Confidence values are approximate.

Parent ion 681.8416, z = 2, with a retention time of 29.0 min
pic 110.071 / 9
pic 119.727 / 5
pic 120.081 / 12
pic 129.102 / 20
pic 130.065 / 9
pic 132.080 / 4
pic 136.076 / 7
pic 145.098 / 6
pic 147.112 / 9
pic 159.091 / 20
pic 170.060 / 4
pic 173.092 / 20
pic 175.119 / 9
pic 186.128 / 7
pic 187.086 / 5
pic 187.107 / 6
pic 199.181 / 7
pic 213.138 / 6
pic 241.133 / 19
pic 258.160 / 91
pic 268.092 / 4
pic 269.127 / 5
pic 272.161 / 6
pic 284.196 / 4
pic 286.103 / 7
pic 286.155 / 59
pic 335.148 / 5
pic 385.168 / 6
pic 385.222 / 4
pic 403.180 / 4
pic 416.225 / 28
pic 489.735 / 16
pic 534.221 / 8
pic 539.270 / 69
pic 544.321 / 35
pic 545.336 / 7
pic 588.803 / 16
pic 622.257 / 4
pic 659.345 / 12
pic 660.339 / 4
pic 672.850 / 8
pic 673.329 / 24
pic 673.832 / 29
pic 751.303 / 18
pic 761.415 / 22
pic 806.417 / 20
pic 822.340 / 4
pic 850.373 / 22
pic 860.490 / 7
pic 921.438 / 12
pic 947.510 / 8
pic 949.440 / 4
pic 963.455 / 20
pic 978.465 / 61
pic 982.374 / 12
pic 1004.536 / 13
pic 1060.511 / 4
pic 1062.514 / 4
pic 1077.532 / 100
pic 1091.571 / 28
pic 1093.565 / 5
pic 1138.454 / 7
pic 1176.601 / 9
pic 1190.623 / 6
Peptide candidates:
- WVVGDFDKPSGR (near certain)
Mods: none
Chemical formula: C62H91N17O18
Calculated monoisotopic mass: 1361.6728 Da
Precursor mass error: -3.0 ppm
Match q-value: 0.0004
Neutral mass: 1361.669 Da
Residues the ladder does not order: P9-G11
Fragment annotation:
y1	175.119
y4	416.225
y5	544.321
y6	659.345
y7	806.417
y8	921.438
y9	978.465
y9²⁺	489.735
y10	1077.532
y10²⁺	539.270
y11	1176.601
y11²⁺	588.803
b2	286.155
b3	385.222
y10-NH3	1060.511
a2	258.160
p-NH3²⁺	673.329
F immonium	120.081
W immonium	159.091
p-NH3²⁺ 13C	673.832

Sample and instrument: This one is from Scophthalmus maximus. Conditions of this sample: material: liver lipid droplets; time: 48 hours post-injection; treatment: PBS injection (control). The peptides result from digestion with trypsin. Recorded with HCD fragmentation (instrument: Q Exactive HF).